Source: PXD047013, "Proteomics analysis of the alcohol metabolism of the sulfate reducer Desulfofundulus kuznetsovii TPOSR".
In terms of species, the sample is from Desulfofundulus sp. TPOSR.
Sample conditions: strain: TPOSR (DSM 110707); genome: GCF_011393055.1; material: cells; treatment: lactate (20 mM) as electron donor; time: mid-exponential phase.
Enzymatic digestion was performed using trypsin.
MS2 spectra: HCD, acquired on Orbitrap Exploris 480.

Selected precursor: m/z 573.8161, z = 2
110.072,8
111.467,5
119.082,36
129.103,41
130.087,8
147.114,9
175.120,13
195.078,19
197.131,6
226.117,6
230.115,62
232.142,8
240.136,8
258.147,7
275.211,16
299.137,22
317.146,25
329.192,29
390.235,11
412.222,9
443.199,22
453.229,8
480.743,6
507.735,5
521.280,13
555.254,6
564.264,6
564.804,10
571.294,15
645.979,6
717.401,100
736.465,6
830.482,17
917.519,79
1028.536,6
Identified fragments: 129.103: y(1)-H2O; 130.087: y(1)-NH3; 147.114: y(1); 197.131: int PV; 230.115: b(2); 275.211: y(2); 299.137: b(3)-H2O; 317.146: b(3); 390.235: y(3); 412.222: b(4)-H2O; 443.199: int PVMD; 521.280: y(4); 564.804: prec-H2O++; 571.294: int PVMDK; 717.401: y(6); 830.482: y(7); 917.519: y(8); 1028.536: y(9)-NH3
Call: TQSLPVMDKK
Match confidence: 99%
Other candidates: -
Precursor mass error: +5.4 ppm | Backbone bonds with an ion: 7 of 9 | Protein: Coenzyme A biosynthesis bifunctional protein CoaBC (coaBC, A0A1M6BQP6) | Position in protein: 374-383 | Precursor neutral mass: 1145.618 Da